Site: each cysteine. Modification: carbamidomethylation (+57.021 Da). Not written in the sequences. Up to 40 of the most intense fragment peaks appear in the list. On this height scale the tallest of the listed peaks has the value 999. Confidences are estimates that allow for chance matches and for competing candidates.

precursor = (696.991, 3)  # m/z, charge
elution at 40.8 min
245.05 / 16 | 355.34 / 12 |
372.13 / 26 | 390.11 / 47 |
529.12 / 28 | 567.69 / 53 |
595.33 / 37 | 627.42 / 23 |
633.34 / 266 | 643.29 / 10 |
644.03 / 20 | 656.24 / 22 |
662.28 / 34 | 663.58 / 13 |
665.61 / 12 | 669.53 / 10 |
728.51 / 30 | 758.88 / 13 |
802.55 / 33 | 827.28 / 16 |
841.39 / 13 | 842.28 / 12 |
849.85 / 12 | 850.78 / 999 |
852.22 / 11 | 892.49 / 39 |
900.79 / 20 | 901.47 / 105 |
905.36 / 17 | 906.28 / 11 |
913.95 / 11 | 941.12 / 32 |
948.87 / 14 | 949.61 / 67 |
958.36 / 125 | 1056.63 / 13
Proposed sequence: SSNTPSTETQPEKKAEEPE
Confidence in the match: probable, 90%
Formula: C85H137N23O38
Cleavages seen: 4 of 18
Taxon: Schizosaccharomyces pombe
Order not fixed by the main ion series: P5-T9, Q10-E19
Fragment annotation: 850.78 -> y15++ | 900.79 -> y16++ | 958.36 -> y17++ | 390.11 -> b4 | 905.36 -> b9 | 372.13 -> b4-H2O | 633.34 -> y17-H2O+++ or y17-NH3+++ | 906.28 -> b9 iso1

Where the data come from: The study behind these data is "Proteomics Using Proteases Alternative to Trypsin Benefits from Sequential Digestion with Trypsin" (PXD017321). The sample was prepared from Schizosaccharomyces pombe OY26. Spectra were acquired by CID fragmentation; the instrument was LTQ Orbitrap Elite. Low-resolution MS/MS; allow 0.5 m/z on fragment masses.